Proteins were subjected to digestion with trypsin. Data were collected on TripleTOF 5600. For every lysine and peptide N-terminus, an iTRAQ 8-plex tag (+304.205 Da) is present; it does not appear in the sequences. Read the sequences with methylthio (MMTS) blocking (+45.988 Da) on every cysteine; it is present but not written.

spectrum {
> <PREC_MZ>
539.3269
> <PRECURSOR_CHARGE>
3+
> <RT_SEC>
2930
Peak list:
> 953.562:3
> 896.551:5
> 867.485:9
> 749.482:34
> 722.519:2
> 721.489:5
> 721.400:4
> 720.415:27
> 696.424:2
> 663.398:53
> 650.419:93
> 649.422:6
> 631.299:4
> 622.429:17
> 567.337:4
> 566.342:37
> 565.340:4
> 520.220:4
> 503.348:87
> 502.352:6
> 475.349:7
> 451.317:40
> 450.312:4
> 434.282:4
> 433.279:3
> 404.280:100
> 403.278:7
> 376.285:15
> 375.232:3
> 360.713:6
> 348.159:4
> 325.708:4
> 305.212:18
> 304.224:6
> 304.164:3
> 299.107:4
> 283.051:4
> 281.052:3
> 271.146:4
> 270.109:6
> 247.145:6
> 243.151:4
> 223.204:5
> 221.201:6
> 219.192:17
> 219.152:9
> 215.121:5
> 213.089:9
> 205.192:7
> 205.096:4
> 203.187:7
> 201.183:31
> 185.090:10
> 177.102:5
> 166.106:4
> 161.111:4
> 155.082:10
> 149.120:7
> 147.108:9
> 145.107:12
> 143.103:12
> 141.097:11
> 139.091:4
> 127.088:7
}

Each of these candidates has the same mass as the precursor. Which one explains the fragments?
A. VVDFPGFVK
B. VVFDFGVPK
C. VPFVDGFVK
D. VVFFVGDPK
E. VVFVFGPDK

E. Matched fragment ions of the b and y series: 3 for A, 4 for B, 2 for C, 9 for D and 12 for E.

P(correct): 99%
Ion assignments: 451.32 is y_1; 566.34 is y_2; 663.40 is y_3; 720.42 is y_4; 360.71 is y_4^2; 867.49 is y_5; 404.28 is b_1; 503.35 is b_2; 650.42 is b_3; 749.48 is b_4; 896.55 is b_5; 953.56 is b_6; 376.29 is a_1; 475.35 is a_2; 622.43 is a_3; 721.49 is a_4; 127.09 is internal GP-CO; 155.08 is internal GP; 177.10 is internal FG-CO; 205.10 is internal FG; 247.15 is internal VF; 270.11 is internal GPD; 304.16 is internal VFG; 305.21 is intact tag